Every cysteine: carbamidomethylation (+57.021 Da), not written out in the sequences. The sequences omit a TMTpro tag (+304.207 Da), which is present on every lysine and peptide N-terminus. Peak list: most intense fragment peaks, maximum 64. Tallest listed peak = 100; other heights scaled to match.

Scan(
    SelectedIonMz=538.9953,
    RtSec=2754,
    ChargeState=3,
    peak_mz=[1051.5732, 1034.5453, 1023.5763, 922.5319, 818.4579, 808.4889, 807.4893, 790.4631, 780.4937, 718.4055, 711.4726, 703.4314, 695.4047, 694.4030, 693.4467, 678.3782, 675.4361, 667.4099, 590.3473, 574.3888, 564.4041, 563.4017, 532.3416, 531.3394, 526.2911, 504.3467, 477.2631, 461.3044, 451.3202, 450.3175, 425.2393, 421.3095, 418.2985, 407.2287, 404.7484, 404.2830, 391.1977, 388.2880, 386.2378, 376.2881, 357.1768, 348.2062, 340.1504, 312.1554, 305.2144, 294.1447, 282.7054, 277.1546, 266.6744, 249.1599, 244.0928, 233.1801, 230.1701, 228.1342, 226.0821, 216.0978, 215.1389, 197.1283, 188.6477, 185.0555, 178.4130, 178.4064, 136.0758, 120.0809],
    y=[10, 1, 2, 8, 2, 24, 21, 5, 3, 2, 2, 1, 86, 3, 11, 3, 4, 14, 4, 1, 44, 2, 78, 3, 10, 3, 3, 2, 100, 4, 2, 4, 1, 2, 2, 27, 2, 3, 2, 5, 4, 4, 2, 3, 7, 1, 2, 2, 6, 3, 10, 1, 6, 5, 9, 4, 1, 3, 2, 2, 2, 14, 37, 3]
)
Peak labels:
m/z 136.0758: immonium Y
m/z 216.0978: int. NE-CO
m/z 226.0821: int. NE-H2O
m/z 228.1342: int. LN
m/z 244.0928: int. NE
m/z 249.1599: int. YL-CO
m/z 277.1546: int. YL
m/z 282.7054: y2++
m/z 305.2144: intact tag
m/z 357.1768: int. LNE
m/z 376.2881: a1
m/z 391.1977: int. YLN
m/z 404.2830: b1
m/z 451.3202: y1
m/z 504.3467: a2
m/z 532.3416: b2
m/z 564.4041: y2
m/z 667.4099: a3
m/z 675.4361: y3-H2O
m/z 678.3782: b3-NH3
m/z 693.4467: y3
m/z 695.4047: b3
m/z 780.4937: a4
m/z 807.4893: y4
m/z 808.4889: b4
m/z 922.5319: b5
m/z 1023.5763: a6
m/z 1034.5453: b6-NH3
m/z 1051.5732: b6
Candidate: VQYLNEIK, 99%
Elemental formula: C62[13C]14H125N13[15N]4O20; Mass error: +0.2 ppm; Bonds covered: 7 of 7; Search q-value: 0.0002; Protein match: Elongation factor 2 (EEF2, P13639); Position in protein: 669-676; Taxon: Homo sapiens; Observed mass: 1613.964 Da; Termini: one end was not made by the enzyme; Residues the ladder does not order: none

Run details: The sample under study is from Homo sapiens. Sample conditions: strain: HCT116; material: cell lysate; extract: soluble fraction after 48-58 °C heat gradient; multiplexed treatments: water control, O-acetyl-ADP-ribose, ADP-ribose, nicotinamide, NAD, AMP (1 mM each). The enzyme used for digestion was trypsin. Setup: Orbitrap Fusion Lumos, HCD.